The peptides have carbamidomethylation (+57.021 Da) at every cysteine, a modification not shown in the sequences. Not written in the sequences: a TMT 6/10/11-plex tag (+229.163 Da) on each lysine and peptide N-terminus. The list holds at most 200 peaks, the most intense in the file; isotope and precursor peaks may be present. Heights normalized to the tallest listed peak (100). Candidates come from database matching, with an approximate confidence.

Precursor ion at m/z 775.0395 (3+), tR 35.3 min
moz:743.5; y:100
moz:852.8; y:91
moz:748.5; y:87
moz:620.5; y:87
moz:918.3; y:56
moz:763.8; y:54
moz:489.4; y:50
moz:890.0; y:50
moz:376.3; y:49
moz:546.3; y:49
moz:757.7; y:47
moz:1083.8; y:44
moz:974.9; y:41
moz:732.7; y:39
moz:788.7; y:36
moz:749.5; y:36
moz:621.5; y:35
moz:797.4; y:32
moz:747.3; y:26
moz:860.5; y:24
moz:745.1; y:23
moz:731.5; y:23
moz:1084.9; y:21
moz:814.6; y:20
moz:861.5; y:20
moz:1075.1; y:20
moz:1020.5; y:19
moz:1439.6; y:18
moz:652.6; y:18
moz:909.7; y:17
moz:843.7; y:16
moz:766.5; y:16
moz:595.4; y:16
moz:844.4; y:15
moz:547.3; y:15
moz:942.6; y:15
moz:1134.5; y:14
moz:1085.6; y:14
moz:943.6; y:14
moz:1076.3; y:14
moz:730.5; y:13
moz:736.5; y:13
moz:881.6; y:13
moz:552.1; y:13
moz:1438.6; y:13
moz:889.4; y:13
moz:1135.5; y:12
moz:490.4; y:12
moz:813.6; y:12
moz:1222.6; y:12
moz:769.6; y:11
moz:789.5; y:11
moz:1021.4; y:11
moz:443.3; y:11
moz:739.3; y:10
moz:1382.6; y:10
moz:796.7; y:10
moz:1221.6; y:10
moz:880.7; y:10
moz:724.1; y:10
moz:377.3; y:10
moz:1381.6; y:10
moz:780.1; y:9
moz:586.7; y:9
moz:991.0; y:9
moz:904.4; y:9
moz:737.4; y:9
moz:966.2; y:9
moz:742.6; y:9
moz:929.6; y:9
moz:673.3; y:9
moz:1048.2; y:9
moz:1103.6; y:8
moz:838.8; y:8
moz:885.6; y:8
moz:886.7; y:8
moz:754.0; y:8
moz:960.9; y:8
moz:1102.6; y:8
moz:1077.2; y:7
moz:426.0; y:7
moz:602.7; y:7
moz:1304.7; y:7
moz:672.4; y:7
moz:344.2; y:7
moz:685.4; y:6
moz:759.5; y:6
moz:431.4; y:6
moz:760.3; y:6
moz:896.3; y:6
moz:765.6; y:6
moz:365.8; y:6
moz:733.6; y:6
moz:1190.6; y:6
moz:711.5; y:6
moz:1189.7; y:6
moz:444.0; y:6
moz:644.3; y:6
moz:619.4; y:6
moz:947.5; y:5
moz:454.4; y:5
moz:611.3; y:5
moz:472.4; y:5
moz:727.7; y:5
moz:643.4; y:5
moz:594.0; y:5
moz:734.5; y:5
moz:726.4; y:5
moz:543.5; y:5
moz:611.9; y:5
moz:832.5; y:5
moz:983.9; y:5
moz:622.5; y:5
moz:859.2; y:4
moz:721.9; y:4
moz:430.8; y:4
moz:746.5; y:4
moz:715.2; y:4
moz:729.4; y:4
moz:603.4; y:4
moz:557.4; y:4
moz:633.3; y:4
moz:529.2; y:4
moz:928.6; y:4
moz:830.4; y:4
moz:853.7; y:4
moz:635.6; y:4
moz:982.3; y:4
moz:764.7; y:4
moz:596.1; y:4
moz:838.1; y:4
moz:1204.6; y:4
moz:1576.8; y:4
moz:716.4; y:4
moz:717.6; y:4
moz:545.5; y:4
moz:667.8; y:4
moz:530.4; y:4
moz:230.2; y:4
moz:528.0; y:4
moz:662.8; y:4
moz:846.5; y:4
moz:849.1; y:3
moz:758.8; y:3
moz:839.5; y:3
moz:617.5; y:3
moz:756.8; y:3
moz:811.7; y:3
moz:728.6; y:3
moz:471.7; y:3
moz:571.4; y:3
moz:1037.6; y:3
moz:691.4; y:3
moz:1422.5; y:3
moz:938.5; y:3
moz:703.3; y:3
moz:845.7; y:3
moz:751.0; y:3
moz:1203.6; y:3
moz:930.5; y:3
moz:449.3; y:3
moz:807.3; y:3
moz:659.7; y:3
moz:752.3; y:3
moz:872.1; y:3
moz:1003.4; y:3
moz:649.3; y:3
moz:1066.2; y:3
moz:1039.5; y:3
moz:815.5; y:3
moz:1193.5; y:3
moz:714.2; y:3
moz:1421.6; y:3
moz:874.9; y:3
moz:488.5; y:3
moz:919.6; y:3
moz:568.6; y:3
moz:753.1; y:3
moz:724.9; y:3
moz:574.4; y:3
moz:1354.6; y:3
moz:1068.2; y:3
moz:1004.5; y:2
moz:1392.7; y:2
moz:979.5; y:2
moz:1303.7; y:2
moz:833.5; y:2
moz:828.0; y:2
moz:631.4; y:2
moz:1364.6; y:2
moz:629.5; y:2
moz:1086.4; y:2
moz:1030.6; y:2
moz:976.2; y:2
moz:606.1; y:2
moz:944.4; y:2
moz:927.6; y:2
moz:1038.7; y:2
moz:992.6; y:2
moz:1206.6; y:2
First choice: NSDSNLCNSCGHQMLK (very high, 99%)
Modifications: only the fixed ones
Chemical formula: C87[13C]8H157N27[15N]2O32S3
Calculated mass: 2322.0921 Da
Precursor error: +2.0 ppm
Explained intensity: 43%
Bonds covered: 14 of 15
Protein's organism: Homo sapiens
Measured neutral mass: 2322.097 Da
Interpreted peaks:
mz,ion
344.2,b1
376.3,y1
377.3,y1 M+1
489.4,y2
490.4,y2 M+1
546.3,b3
547.3,b3 M+1
595.4,y8^2+
620.5,y3
621.5,y3 M+1
633.3,b4
652.6,y9^2+
729.4,b5-H2O
730.5,y4-H2O
731.5,y4-NH3
732.7,y10^2+
747.3,b5
748.5,y4
749.5,y4 M+1
788.7,b12^2+ or y11^2+
852.8,b13^2+
860.5,b6
885.6,y5
889.4,y13^2+
918.3,b14^2+
942.6,y6
1020.5,b7
1021.4,b7 M+1
1085.6,y7-NH3
1086.4,y7-NH3 M+1
1102.6,y7
1134.5,b8
1135.5,b8 M+1
1189.7,y8
1221.6,b9
1303.7,y9
1381.6,b10
1382.6,b10 M+1
1438.6,b11
1576.8,y11

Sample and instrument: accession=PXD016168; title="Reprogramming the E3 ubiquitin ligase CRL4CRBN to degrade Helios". organism=Homo sapiens. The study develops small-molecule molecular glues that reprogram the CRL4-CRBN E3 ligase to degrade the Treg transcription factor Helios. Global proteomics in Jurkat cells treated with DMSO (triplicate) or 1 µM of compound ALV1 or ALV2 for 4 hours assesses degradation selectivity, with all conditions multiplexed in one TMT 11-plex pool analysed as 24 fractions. The sample: run type: fraction series; strain: Jurkat; material: cells; health: T-cell acute lymphoblastic leukemia cell line; time: 4 hours; tmt channels: vehicle (DMSO) x3, ALV1 1 µM, ALV2 1 µM; fraction: 16. Digestion: trypsin. Fragment spectra were generated by CID and measured on Orbitrap Fusion Lumos. The fragment scans are low resolution (about ±0.5 m/z).